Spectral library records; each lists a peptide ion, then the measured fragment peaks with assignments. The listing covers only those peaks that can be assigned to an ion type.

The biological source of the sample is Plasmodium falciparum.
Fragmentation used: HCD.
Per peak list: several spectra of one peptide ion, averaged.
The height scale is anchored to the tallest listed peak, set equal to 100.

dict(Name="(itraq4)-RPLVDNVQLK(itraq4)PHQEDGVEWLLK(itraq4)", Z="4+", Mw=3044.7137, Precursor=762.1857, mz=np.array([145.108, 235.119, 291.215, 363.225, 404.299, 420.246, 469.780, 517.383, 533.810, 648.376, 686.716, 703.461, 705.723, 725.445, 726.449, 832.506, 839.487, 843.506, 844.008]), RelativeIntensity=np.array([16, 12, 82, 17, 100, 13, 10, 70, 20, 11, 13, 36, 18, 24, 40, 23, 13, 10, 13]), ion=["tag ion", "int(PH)", "y1", "b5++", "y2", "b6++", "b7++", "y3", "b8++", "b14+++", "b15+++", "y4", "b16+++", "b5", "b10++", "y5", "b6", "b12++", "b12++ iso1"])
P(correct): 99%

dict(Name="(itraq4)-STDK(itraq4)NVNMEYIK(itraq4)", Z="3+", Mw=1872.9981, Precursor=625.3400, mz=np.array([136.076, 145.108, 232.142, 291.216, 360.711, 404.300, 417.732, 448.217, 467.267, 524.288, 567.363, 589.809, 619.331, 619.666, 645.818, 654.329, 678.393, 696.406, 713.903, 735.862, 821.940, 827.448, 834.458, 941.490, 1047.568]), RelativeIntensity=np.array([16, 18, 9, 88, 12, 48, 62, 38, 39, 100, 57, 30, 20, 63, 8, 43, 10, 33, 33, 13, 12, 23, 12, 25, 7]), ion=["Y immonium", "tag ion", "b1", "y1", "b4++", "y2", "b5++", "b3", "b6++", "b7++", "y3", "b8++", "precursor-H2O+++", "precursor-NH3+++", "b9-NH3++", "b9++", "y4-H2O", "y4", "y9++", "b10++", "y11++", "y5", "b5", "y6", "b7"])
P(correct): 99%

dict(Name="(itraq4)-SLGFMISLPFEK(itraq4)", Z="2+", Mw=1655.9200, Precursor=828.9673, mz=np.array([145.109, 201.124, 204.146, 217.134, 232.141, 245.129, 291.215, 317.230, 345.226, 402.247, 420.258, 521.321, 549.316, 567.326, 646.369, 652.362, 664.379, 680.357, 777.463, 819.963, 862.461, 864.496, 880.472, 975.545, 977.580, 993.556, 1108.619]), RelativeIntensity=np.array([9, 2, 4, 2, 10, 3, 30, 3, 5, 26, 13, 28, 43, 8, 3, 7, 100, 31, 12, 3, 12, 23, 7, 7, 11, 2, 6]), ion=["tag ion", "int(IS)", "a1", "int(MI-CO)", "b1", "int(MI)", "y1", "a2", "b2", "b3", "y2", "a4", "b4", "y3", "y4-H2O", "a5", "y4", "b5", "y5", "precursor-H2O++", "b7-H2O", "y6", "b7", "b8-H2O", "y7", "b8", "y8"])
P(correct): 99%

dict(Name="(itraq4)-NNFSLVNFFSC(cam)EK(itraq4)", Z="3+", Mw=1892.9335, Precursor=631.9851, mz=np.array([133.044, 145.108, 214.120, 234.125, 262.120, 291.216, 295.147, 373.198, 402.249, 420.259, 492.272, 520.266, 580.291, 589.288, 607.299, 667.324, 702.372, 720.383, 814.393, 819.452, 933.496]), RelativeIntensity=np.array([9, 18, 16, 17, 9, 100, 13, 12, 30, 59, 13, 28, 33, 42, 40, 82, 41, 53, 34, 26, 27]), ion=["C(cam) immonium", "tag ion", "int(VN)", "int(NF-CO)", "int(NF)", "y1", "int(FF)", "b2", "y2-H2O", "y2", "a3", "b3", "y3", "b4-H2O", "b4", "y4", "b5-H2O", "b5", "y5", "b6", "b7"])
P(correct): 99%